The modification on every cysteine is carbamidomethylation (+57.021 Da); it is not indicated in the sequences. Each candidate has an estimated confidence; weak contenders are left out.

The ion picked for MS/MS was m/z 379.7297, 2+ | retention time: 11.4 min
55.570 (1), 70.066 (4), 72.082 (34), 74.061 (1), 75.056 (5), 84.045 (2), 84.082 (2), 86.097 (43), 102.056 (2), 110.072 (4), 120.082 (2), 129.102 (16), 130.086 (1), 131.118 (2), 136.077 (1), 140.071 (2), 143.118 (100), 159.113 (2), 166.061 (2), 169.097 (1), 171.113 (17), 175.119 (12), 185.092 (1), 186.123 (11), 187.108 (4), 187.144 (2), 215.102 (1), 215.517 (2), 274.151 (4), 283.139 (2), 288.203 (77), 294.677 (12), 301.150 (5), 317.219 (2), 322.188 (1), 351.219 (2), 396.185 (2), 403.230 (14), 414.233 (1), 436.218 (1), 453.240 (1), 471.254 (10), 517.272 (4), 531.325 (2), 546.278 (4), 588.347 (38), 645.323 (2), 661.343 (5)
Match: GIGKDIR (confidence 99%)
Mods: none
Formula: C32H59N11O10
Matched intensity: 74%
Bond coverage: 6 of 6
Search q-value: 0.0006
Source protein: Apolipoprotein L1 (APOL1, O14791)
Neutral mass: 757.445 Da
Order not shown by the fragments: none
Interpreted peaks: K-NH3 immonium = 84.082, L/I immonium = 86.097, a2 = 143.118, b2 = 171.113, y1 = 175.119, GK internal = 186.123, y2 = 288.203, y5(2+) = 294.677, GKD internal = 301.150, y6(2+) = 351.219, y3 = 403.230, IGKD internal = 414.233, b5 = 471.254, y4 = 531.325, y5 = 588.347

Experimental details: Sample species: Homo sapiens. Conditions of this sample: material: depleted plasma; treatment: adalimumab; clinical group: axial spondyloarthritis, non-responder. Proteins were cut into peptides with trypsin. Acquisition instrument: Q Exactive HF.